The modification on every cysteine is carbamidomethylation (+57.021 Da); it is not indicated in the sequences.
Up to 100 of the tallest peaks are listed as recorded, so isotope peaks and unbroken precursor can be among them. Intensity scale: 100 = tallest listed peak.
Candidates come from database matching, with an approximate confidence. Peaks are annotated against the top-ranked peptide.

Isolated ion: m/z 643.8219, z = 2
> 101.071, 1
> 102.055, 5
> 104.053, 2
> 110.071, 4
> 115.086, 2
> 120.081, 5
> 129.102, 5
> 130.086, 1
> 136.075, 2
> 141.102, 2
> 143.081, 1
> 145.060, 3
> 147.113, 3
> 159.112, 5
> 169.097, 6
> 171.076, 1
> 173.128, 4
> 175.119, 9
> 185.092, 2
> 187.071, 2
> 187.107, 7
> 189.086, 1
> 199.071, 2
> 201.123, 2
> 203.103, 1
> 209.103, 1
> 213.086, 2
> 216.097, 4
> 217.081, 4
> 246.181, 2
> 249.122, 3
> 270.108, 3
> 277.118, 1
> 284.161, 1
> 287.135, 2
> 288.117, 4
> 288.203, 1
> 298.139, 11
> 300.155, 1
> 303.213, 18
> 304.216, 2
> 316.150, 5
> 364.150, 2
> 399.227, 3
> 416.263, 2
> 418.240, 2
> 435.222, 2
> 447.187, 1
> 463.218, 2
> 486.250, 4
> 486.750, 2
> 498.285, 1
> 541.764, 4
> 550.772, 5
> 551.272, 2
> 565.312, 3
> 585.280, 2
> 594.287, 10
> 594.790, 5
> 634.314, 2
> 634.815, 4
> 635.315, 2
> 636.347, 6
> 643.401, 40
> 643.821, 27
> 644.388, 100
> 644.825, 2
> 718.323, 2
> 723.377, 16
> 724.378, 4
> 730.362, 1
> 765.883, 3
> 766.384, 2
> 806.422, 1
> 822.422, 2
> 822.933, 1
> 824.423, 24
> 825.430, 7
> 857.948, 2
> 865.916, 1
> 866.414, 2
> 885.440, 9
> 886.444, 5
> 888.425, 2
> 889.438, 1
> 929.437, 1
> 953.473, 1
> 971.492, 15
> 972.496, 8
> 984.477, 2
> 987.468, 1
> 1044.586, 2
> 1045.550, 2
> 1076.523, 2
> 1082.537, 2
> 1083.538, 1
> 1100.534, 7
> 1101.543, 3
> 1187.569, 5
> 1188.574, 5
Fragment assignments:
643.821 → precursor++
824.423 → y7+
303.213 → y2+
723.377 → y6+
971.492 → y8+
298.139 → b3-H2O+
594.287 → y10++
175.119 → y1+
972.496 → y8+ iso1
1100.534 → y9+
825.430 → y7+ iso1
187.107 → b2+
169.097 → b2-H2O+
636.347 → y5+
159.112 → a2+
120.081 → immonium F
1187.569 → y10+
102.055 → immonium E
550.772 → y9++
316.150 → b3+
594.790 → y10++ iso1
1188.574 → y10+ iso1
634.815 → precursor-H2O++
486.250 → y8++
217.081 → SE internal
724.378 → y6+ iso1
541.764 → y9-H2O++
565.312 → y4+
1101.543 → y9+ iso1
249.122 → FT internal
486.750 → y8++ iso1
551.272 → y9++ iso1
199.071 → SE-H2O internal
585.280 → y10-H2O++
635.315 → precursor-H2O++ iso1
364.150 → SEF internal
304.216 → y2+ iso1
463.218 → b4+
418.240 → y3+
435.222 → a4+
953.473 → y8-H2O+
189.086 → TS internal
277.118 → EF internal
171.076 → TS-H2O internal
ID: VSEFTSAFDKR (very strong)
Modifications: none | Calculated mass: 1285.6303 Da | Intensity explained: 51% | Bonds covered: 10 of 10 | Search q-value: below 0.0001 | Observed mass: 1285.629 Da

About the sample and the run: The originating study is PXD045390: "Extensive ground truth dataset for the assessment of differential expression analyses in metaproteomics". The proteins had been digested by trypsin. Recorded with HCD fragmentation (instrument: Orbitrap Exploris 480).